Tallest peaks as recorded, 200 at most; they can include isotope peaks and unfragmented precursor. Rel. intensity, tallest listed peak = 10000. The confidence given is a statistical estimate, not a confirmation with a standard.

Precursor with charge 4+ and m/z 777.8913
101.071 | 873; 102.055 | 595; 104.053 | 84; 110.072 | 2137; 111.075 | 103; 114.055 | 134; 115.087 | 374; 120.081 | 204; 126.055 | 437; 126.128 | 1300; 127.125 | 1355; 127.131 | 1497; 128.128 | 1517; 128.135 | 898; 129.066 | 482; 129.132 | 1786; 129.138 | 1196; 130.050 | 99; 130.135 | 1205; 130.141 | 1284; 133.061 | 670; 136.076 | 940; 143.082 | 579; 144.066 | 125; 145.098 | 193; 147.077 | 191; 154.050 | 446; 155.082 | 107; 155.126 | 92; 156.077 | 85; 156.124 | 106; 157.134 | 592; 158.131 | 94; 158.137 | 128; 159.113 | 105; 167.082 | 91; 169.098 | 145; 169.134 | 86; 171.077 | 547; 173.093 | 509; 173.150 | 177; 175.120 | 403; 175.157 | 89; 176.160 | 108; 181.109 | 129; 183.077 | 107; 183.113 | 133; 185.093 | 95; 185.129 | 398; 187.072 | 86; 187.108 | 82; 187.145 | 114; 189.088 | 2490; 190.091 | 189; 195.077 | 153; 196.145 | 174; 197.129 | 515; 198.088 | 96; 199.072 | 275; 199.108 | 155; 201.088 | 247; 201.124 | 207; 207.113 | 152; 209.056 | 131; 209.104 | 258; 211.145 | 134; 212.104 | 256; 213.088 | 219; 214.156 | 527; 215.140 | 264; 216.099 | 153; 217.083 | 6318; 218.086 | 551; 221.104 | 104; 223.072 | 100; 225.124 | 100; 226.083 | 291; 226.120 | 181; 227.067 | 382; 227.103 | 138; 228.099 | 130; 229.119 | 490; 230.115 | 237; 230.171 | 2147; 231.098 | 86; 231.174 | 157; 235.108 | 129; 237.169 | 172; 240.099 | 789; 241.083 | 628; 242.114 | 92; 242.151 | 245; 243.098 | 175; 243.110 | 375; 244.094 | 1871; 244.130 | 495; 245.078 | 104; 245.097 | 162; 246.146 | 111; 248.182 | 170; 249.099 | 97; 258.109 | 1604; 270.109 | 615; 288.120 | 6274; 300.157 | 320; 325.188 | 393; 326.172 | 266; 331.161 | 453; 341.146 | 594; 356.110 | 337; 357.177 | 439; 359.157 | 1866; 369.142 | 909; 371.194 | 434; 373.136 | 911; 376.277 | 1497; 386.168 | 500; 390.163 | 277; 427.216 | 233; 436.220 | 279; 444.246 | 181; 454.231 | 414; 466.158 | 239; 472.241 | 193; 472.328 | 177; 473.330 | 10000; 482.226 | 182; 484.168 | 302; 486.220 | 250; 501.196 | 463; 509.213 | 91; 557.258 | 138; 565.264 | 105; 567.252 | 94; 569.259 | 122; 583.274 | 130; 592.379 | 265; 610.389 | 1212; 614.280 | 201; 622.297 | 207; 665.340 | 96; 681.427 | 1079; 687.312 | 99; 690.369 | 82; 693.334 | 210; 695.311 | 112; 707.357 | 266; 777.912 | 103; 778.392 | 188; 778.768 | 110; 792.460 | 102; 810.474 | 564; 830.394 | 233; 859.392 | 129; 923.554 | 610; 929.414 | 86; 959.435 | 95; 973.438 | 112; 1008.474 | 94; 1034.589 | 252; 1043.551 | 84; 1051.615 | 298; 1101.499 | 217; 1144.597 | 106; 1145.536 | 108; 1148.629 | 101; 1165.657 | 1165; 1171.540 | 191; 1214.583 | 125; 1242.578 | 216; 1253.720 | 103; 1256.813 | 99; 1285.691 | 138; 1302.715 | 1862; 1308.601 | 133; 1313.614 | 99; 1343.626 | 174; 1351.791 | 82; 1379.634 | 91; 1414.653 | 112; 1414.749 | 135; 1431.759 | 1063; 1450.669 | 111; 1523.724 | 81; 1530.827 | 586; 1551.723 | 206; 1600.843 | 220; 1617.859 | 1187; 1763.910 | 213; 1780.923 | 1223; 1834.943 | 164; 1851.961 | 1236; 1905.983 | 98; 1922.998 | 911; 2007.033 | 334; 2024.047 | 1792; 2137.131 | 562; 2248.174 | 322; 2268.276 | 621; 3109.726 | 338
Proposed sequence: SEAALDQEQITAAYSVEHNQLEAHPK[TMT6plex]
Confidence in the match: secure, 99%
Chemical formula: C131[13C]4H211N36[15N]O47; Calculated mass: 3107.5363 Da; Error: -0.1 ppm; Bonds covered: 21 of 25; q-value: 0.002; Taxon: Homo sapiens; Observed mass: 3107.536 Da
Interpreted peaks: 101.071 imm(Q) | 102.055 imm(E) | 110.072 imm(H) | 111.075 imm(H) M+1 | 115.087 internal AA-CO | 126.128 tag reporter | 127.125 tag reporter | 127.131 tag reporter | 128.128 tag reporter | 128.135 tag reporter | 129.132 tag reporter | 129.138 tag reporter | 130.135 tag reporter | 130.141 tag reporter | 136.076 imm(Y) | 143.082 internal AA | 145.098 internal TA-CO | 155.082 internal TA-H2O | 157.134 internal AL-CO | 158.137 internal AL-CO M+1 | 159.113 internal SV-CO | 169.098 internal SV-H2O | 173.093 internal TA | 181.109 internal AH-CO | 183.077 internal EA-H2O | 185.129 internal AL | 187.108 internal SV | 187.145 internal IT-CO | 189.088 a2 | 190.091 a2 M+1 | 197.129 internal IT-H2O | 199.072 b2-H2O | 201.088 internal EA | 201.124 internal LD-CO | 207.113 internal AY-CO | 209.104 internal AH | 214.156 internal QI-CO | 215.140 internal IT | 216.099 internal DQ-CO | 217.083 b2 | 218.086 b2 M+1 | 226.120 internal TAA-H2O | 229.119 internal LD | 230.115 internal QE-CO | 230.171 tag ion | 231.174 tag ion M+1 | 235.108 internal AY | 237.169 y2²⁺ | 240.099 internal QE-H2O | 242.151 internal QI | 243.110 internal NQ | 244.094 internal DQ | 244.130 internal TAA | 245.097 internal DQ M+1 | 258.109 internal QE | 270.109 b3-H2O | 288.120 b3 | 300.157 internal ALD | 331.161 a4 | 341.146 b4-H2O | 357.177 internal LDQ | 359.157 b4 | 371.194 internal EQI | 373.136 internal DQE | 376.277 y1 | 386.168 internal QEQ | 444.246 a5 | 454.231 b5-H2O | 472.241 b5 | 473.330 y2 | 486.220 internal LDQE | 501.196 internal DQEQ | 509.213 internal EHNQ | 569.259 b6-H2O | 592.379 y3-H2O | 610.389 y3 | 681.427 y4 | 792.460 y5-H2O | 810.474 y5 | 923.554 y6 | 1034.589 y7-NH3 | 1051.615 y7 | 1148.629 y8-NH3 | 1165.657 y8 | 1285.691 y9-NH3 | 1302.715 y9 | 1431.759 y10 | 1530.827 y11 | 1600.843 y12-NH3 | 1617.859 y12 | 1763.910 y13-NH3 | 1780.923 y13 | 1834.943 y14-NH3 | 1851.961 y14 | 1905.983 y15-NH3 | 1922.998 y15 | 2007.033 y16-NH3 | 2024.047 y16 | 2137.131 y17 | 2248.174 y18-NH3

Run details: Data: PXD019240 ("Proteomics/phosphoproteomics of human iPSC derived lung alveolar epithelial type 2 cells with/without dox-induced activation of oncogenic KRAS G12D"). Sample: Homo sapiens. Experimental condition: strain: iPSC line with NKX2-1 GFP and SFTPC tdTomato reporters; material: iPSC-derived alveolar epithelial type 2 cells; genotype: doxycycline-inducible KRAS G12D in AAVS1; extract: whole proteome; tmt mix: doxycycline vs vehicle. Protein cleavage by trypsin. Instrument for these spectra: Q Exactive HF-X. These are deconvoluted peaks, so an ion of higher charge, the precursor included, can appear at its 1+ m/z.